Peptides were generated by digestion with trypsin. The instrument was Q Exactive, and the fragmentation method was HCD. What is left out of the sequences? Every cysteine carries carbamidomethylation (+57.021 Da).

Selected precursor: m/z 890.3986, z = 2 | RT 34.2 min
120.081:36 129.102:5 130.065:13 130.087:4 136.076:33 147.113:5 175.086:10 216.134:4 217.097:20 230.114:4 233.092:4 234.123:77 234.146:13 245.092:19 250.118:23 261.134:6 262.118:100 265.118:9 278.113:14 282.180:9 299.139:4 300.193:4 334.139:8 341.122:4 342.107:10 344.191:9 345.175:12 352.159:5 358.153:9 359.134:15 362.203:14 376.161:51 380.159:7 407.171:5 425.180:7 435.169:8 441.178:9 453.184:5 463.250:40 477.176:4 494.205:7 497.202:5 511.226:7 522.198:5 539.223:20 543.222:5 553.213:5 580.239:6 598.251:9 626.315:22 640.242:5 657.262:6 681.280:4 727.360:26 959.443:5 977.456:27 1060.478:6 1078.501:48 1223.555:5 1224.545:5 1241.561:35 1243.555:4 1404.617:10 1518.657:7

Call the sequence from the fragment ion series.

Given a precursor m/z of 890.3986 and a charge of 2+, the neutral mass equals 1778.783 Da.

y series, read from the C-terminus, beginning at water plus a proton (19.018):
y1 147.113: +128.095 = K
y2 234.146: +87.033 = S
y3 362.203: +128.057 = Q
y4 463.250: +101.047 = T
y5 626.315: +163.065 = Y
y6 727.360: +101.045 = T
y8 977.456: +250.096 = perhaps S + Y (order unknown)
y9 1078.501: +101.045 = T
y10 1241.561: +163.060 = Y
y11 1404.617: +163.056 = Y
From the last y ion to the whole peptide (MH+): 375.17 = a gap (residues unknown)

We read the b series from the N-terminus, starting from a proton (1.007):
b2 262.118: +261.111 = perhaps F + N (order unknown)
b3 376.161: +114.043 = N
b4 539.223: +163.062 = Y

Sequence with mass gaps: [261.111]NYYT[250.096]TYTQSK.

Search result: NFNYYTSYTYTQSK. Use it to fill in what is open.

NF accounts for the 261.111 gap (calc. 261.111).
SY accounts for the 250.096 gap (calc. 250.095).
Its calculated mass is 1778.779 Da, and the precursor gives 1778.783.

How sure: 0.99
Ions assigned:
262.118: b2
234.123: a2
376.161: b3
1078.501: y9
463.250: y4
120.081: F immonium
1241.561: y10
136.076: Y immonium
977.456: y8
727.360: y6
250.118: internal NY-CO
626.315: y5
539.223: b4
245.092: b2-NH3
359.134: b3-NH3
362.203: y3
278.113: internal NY
234.146: y2
345.175: y3-NH3
1404.617: y11
358.153: b3-H2O
344.191: y3-H2O
441.178: internal NYY
265.118: internal YT
511.226: a4
425.180: internal FNY
147.113: y1
1224.545: y10-NH3
129.102: y1-H2O
959.443: y8-H2O
1223.555: y10-H2O
522.198: b4-NH3
130.087: y1-NH3
230.114: internal TQ
216.134: y2-H2O